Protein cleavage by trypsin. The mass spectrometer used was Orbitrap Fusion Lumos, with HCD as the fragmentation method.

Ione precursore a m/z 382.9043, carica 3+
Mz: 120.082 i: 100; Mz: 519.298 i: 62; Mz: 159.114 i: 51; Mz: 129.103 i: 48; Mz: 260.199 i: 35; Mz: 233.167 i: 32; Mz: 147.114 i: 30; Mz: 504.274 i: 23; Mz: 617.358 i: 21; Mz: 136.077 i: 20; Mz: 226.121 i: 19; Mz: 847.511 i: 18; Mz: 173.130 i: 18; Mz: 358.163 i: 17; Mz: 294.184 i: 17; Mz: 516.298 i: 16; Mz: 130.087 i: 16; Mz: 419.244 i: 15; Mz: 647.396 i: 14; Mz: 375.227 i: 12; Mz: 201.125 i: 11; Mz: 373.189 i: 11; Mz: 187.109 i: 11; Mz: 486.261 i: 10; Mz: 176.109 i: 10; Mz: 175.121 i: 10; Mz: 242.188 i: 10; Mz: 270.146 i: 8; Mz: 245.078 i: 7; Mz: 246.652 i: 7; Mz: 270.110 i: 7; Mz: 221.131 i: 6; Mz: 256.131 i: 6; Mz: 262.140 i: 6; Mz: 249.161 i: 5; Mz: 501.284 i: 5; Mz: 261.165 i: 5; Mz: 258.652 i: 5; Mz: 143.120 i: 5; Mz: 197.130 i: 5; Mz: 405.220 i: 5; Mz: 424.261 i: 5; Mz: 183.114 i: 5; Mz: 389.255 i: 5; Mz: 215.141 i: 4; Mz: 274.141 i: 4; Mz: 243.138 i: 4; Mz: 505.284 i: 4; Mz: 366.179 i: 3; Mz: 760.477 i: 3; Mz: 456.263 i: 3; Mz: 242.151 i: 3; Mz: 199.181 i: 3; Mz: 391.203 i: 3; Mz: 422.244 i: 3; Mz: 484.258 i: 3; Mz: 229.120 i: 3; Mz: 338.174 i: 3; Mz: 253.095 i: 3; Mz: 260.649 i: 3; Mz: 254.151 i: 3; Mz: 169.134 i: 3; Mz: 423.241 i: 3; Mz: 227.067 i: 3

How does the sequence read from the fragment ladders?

Precursor m/z 382.9043, charge 3+, neutral mass 1145.691 Da.

y series from the C-terminal end, starting value H2O + H+ (19.018):
y1 147.114: +128.096 = K
y2 294.184: +147.070 = F
y3 422.244: +128.060 = Q
y4 519.298: +97.054 = P
y5 647.396: +128.098 = K
y6 760.477: +113.081 = L/I
y7 847.511: +87.034 = S
From the final y ion to the whole peptide (MH+): 299.19 = a gap of unknown composition

Combined: (299.19 Da)SLKPQFK. These steps give only the mass of each gap. Read L as L or I.

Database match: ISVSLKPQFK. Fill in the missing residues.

The gap of 299.19 is ISV, calculated 299.185.
Calculated mass 1145.681 Da; observed 1145.691 Da.

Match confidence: high, 99%
Annotated peaks:
imm(F): 120.08
y1-H2O: 129.10
y1-NH3: 130.09
y1: 147.11
a2: 173.13
b2-H2O: 183.11
b2: 201.13
internal SVS-H2O: 256.13
internal SVS: 274.14
y2: 294.18
internal PQF: 373.19
y3-NH3: 405.22
y3: 422.24
y7++: 424.26
y4-H2O: 501.28
y4: 519.30
y5: 647.40
y6: 760.48
y7: 847.51